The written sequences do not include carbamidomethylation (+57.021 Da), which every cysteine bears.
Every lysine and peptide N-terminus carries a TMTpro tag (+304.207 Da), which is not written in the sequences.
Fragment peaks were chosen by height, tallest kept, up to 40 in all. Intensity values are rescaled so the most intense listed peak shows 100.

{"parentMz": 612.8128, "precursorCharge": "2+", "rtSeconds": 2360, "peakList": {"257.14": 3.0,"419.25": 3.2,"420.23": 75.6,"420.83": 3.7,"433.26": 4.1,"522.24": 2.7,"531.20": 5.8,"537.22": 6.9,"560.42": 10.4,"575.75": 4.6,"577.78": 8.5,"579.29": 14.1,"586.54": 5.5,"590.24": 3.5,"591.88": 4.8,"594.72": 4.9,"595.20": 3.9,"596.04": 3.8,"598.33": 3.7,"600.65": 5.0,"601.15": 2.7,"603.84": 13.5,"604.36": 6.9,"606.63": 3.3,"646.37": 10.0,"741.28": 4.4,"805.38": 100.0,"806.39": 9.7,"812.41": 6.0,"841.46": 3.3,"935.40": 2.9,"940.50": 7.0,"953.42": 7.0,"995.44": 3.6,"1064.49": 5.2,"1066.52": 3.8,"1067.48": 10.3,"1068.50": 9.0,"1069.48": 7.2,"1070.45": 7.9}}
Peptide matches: {"DPEGSYPR": "near certain"}
Chemical formula: C47[13C]7H82N12[15N]2O18
Theoretical neutral mass: 1223.6107 Da
Error: +0.3 ppm
Share of listed intensity explained: 59%
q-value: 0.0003
Taxon: Streptomyces formicae
Precursor neutral mass: 1223.611 Da
Ions assigned: 805.38 (y7) | 420.23 (b1) | 579.29 (y5) | 603.84 (parent-H2O^2+) | 646.37 (b3) | 806.39 (y7 13C) | 953.42 (b6) | 935.40 (b6-H2O) | 522.24 (y4)

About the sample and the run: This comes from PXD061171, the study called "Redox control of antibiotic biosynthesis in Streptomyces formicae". The sample comes from Streptomyces formicae. Sample conditions: material: whole-cell biomass; medium: SFM agar; time: 5 days growth. Proteolytic enzyme: trypsin. Acquisition details: instrument Orbitrap Eclipse, fragmentation CID. Fragments were measured at unit resolution, so match them within 0.5 m/z.